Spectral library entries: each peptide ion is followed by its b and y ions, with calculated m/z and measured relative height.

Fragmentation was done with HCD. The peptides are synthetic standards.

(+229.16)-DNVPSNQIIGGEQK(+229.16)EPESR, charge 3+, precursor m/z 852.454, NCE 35
175.119: 19 <y1>
262.151: 52 <y2>
345.197: 30 <b1>
391.194: 1 <y3>
459.240: 63 <b2>
487.777: 3 <y6^2>
488.246: 50 <y4>
551.806: 10 <y7^2>
558.308: 100 <b3>
616.328: 2 <y8^2>
617.289: 7 <y5>
644.838: 2 <y9^2>
655.361: 3 <b4>
673.349: 10 <y10^2>
729.891: 9 <y11^2>
742.393: 9 <b5>
786.433: 4 <y12^2>
850.462: 2 <y13^2>
856.436: 14 <b6>
907.484: 2 <y14^2>
951.000: 2 <y15^2>
970.036: 2 <b14^2>
974.547: 2 <y6>
984.495: 19 <b7>
999.526: 23 <y16^2>
1034.557: 6 <b15^2>
1049.061: 2 <y17^2>
1097.579: 7 <b8>
1102.605: 3 <y7>
1106.082: 2 <y18^2>
1147.605: 3 <b17^2>
1191.121: 4 <b18^2>
1210.663: 2 <b9>
1288.669: 3 <y9>
1345.691: 17 <y10>
1458.775: 11 <y11>
1571.859: 3 <y12>
1998.045: 1 <y16>

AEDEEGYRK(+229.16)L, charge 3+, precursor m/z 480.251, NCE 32
132.102: 1 <y1>
201.087: 11 <b2>
316.114: 2 <b3>
404.766: 1 <y4^2>
433.276: 15 <y5^2>
489.360: 2 <y2>
497.798: 13 <y6^2>
562.319: 23 <y7^2>
619.833: 100 <y8^2>
684.354: 25 <y9^2>

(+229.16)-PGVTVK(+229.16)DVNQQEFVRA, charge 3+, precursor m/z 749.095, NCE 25
246.156: 5 <y2>
345.224: 2 <y3>
384.244: 2 <b2>
483.313: 8 <b3>
492.293: 17 <y4>
520.847: 11 <b6^2>
578.361: 100 <b7^2>
584.361: 2 <b4>
621.336: 2 <y5>
627.895: 20 <b8^2>
683.429: 2 <b5>
684.916: 13 <b9^2>
781.928: 4 <y11^2>
812.975: 5 <b11^2>
877.496: 21 <b12^2>
881.986: 7 <y13^2>
951.030: 5 <b13^2>
960.031: 3 <y15^2>
991.496: 4 <y8>
1000.565: 6 <b14^2>
1090.564: 17 <y9>

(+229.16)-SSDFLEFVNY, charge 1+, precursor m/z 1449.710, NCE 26
317.202: 3 <b1>
404.234: 3 <b2>
519.261: 30 <b3>
666.330: 17 <b4>
779.414: 31 <b5>
908.456: 74 <b6>
1055.525: 85 <b7>
1154.593: 100 <b8>
1268.636: 46 <b9>

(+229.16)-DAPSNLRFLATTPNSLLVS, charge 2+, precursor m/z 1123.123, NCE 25
345.197: 25 <b1>
416.234: 11 <b2>
708.396: 1 <b11^2>
714.362: 1 <b5>
729.414: 9 <y7>
758.920: 4 <b12^2>
827.446: 1 <b6>
830.462: 3 <y8>
864.468: 3 <b14^2>
907.984: 9 <b15^2>
951.028: 2 <y18^2>
964.526: 35 <b16^2>
983.547: 1 <b7>
1002.547: 1 <y10>
1021.068: 75 <b17^2>
1070.602: 100 <b18^2>
1243.700: 1 <b9>
1314.737: 1 <b10>
1415.784: 1 <b11>
1516.832: 2 <b12>

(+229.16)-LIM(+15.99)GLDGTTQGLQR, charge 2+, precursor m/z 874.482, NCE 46
175.119: 52 <y1>
303.178: 8 <y2>
343.254: 100 <b1>
416.262: 4 <y3>
456.338: 31 <b2>
473.283: 11 <y4>
601.342: 12 <y5>
603.374: 2 <b3>
660.395: 4 <b4>
702.389: 15 <y6>
803.437: 2 <y7>
860.458: 40 <y8>
975.485: 3 <y9>
1088.569: 1 <y10>
1145.591: 4 <y11>

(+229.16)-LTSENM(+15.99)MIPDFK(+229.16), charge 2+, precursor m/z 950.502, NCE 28
343.254: 25 <b1>
376.276: 18 <y1>
444.302: 15 <b2>
523.344: 100 <y2>
531.334: 6 <b3>
638.371: 2 <y3>
660.377: 13 <b4>
735.424: 97 <y4>
774.419: 8 <b5>
848.508: 9 <y5>
921.455: 6 <b6>
979.548: 5 <y6>
1052.495: 8 <b7>
1165.579: 21 <b8>
1240.627: 2 <y8>
1377.659: 8 <b10>
1557.749: 1 <y11>

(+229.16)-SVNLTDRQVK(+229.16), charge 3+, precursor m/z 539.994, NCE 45
317.202: 39 <b1>
376.276: 100 <y1>
380.256: 24 <y4^2>
416.271: 32 <b2>
475.344: 31 <y2>
508.290: 11 <b7^2>
530.314: 87 <b3>
572.320: 6 <b8^2>
603.403: 27 <y3>
643.398: 28 <b4>
651.391: 5 <y9^2>
744.445: 6 <b5>
859.472: 23 <b6>
975.578: 5 <y6>
1242.700: 6 <b9>

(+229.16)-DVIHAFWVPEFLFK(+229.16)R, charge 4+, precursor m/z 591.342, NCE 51
175.119: 15 <y1>
345.197: 80 <b1>
347.708: 42 <b4^2>
383.226: 11 <b5^2>
396.768: 1 <y4^2>
444.266: 96 <b2>
456.761: 2 <b6^2>
470.303: 5 <y5^2>
532.377: 2 <y2>
557.350: 100 <b3>
583.350: 12 <y7^2>
632.884: 2 <y8^2>
679.445: 1 <y3>
694.409: 5 <b4>
765.446: 3 <b5>
912.514: 1 <b6>
939.598: 2 <y5>
1009.583: 5 <y14^2>
1165.693: 6 <y7>

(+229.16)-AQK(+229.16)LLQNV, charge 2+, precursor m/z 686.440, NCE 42
118.086: 4 <y1>
232.129: 8 <y2>
301.207: 53 <b1>
360.188: 1 <y3>
429.266: 41 <b2>
450.308: 100 <b4^2>
472.311: 5 <y6^2>
506.850: 65 <b5^2>
570.879: 42 <b6^2>
627.900: 14 <b7^2>
786.524: 12 <b3>
899.608: 9 <b4>
943.614: 4 <y6>
1012.692: 5 <b5>
1071.672: 4 <y7>

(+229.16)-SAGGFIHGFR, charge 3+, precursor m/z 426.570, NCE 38
175.119: 32 <y1>
258.638: 42 <y4^2>
315.180: 1 <y5^2>
317.202: 10 <b1>
322.187: 5 <y2>
379.209: 63 <y3>
388.239: 11 <b2>
445.261: 21 <b3>
502.282: 100 <b4>
516.268: 59 <y4>
629.352: 9 <y5>
649.351: 55 <b5>
762.435: 6 <b6>
833.442: 1 <y7>
890.463: 2 <y8>
961.500: 2 <y9>

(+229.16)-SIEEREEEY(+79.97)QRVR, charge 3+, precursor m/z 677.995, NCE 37
175.119: 56 <y1>
274.187: 27 <y2>
279.677: 3 <y4^2>
317.202: 16 <b1>
401.192: 4 <y5^2>
422.740: 36 <b5^2>
430.288: 25 <y3>
465.713: 4 <y6^2>
487.261: 18 <b6^2>
551.783: 29 <b7^2>
558.347: 6 <y4>
559.329: 100 <b3>
594.756: 7 <y8^2>
616.304: 29 <b8^2>
672.806: 18 <y9^2>
737.328: 35 <y10^2>
737.819: 35 <b9^2>
801.377: 12 <y5>
801.849: 8 <y11^2>
879.898: 14 <b11^2>
929.433: 20 <b12^2>
930.419: 29 <y6>
1059.462: 5 <y7>
1188.505: 3 <y8>

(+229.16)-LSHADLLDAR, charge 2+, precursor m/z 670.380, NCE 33
175.119: 13 <y1>
246.156: 100 <y2>
343.254: 22 <b1>
361.183: 1 <y3>
377.208: 10 <b5^2>
430.286: 7 <b2>
433.750: 7 <b6^2>
490.292: 2 <b7^2>
499.257: 1 <y9^2>
547.806: 8 <b8^2>
567.345: 6 <b3>
583.324: 2 <b9^2>
587.351: 22 <y5>
638.382: 8 <b4>
702.378: 2 <y6>
753.409: 24 <b5>
773.415: 4 <y7>
866.493: 4 <b6>
910.474: 4 <y8>
979.577: 3 <b7>
997.506: 10 <y9>
1094.604: 31 <b8>
1165.641: 2 <b9>